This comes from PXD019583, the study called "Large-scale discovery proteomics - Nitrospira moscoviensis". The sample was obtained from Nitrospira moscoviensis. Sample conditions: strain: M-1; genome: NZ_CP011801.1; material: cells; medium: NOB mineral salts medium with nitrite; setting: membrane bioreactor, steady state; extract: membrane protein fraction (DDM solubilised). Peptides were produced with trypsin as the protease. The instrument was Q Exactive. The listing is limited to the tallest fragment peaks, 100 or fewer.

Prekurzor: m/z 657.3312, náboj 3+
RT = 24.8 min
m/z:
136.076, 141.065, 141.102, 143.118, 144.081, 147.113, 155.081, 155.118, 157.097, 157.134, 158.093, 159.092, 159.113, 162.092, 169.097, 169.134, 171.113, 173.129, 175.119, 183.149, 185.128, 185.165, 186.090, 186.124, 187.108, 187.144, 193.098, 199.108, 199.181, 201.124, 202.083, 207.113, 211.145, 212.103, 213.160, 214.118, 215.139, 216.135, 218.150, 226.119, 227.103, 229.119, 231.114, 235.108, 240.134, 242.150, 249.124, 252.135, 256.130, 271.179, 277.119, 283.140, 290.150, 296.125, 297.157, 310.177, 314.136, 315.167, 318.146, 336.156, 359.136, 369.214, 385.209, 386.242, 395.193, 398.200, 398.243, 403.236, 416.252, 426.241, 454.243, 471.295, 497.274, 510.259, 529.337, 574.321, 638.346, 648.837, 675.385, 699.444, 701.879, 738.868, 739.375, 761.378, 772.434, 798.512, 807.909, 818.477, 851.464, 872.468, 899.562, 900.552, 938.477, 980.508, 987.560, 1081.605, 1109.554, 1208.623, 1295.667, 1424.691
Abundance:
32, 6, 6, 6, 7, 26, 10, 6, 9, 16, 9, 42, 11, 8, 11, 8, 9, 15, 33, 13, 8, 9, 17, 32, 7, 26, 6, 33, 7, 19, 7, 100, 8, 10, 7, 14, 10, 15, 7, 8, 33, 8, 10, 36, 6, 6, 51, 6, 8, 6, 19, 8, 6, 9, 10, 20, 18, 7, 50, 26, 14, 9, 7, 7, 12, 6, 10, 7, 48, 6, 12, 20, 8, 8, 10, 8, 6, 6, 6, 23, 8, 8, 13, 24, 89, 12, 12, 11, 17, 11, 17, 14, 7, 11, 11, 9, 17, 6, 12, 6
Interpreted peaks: 147.113 -> y1 +K; 310.177 -> y2 +Y; 510.259 -> y4 +AE; 638.346 -> y5 +K; 369.214 -> y6²⁺ +V; 851.464 -> y8 +GG; 426.241 -> y8²⁺; 980.508 -> y9 +E; 1109.554 -> y10 +E; 1208.623 -> y11 +V; 1295.667 -> y12 +S; 1424.691 -> y13 +E; 761.378 -> y14²⁺ +P; 235.108 -> b2 +SF; 336.156 -> b3 +T; 318.146 -> b3-H2O; 207.113 -> a2; 214.118 -> internal GGV; 296.125 -> internal PES-H2O; 314.136 -> internal PES; 136.076 -> imm Y
Interpretation: SFTLPESVEEGGVKAEYK (prob. 99%)
Elemental formula: C88H136N20O31; Theoretical neutral mass: 1968.9680 Da; Precursor error: +1.9 ppm; Backbone bonds with an ion: 14 of 17; Organism: Nitrospira moscoviensis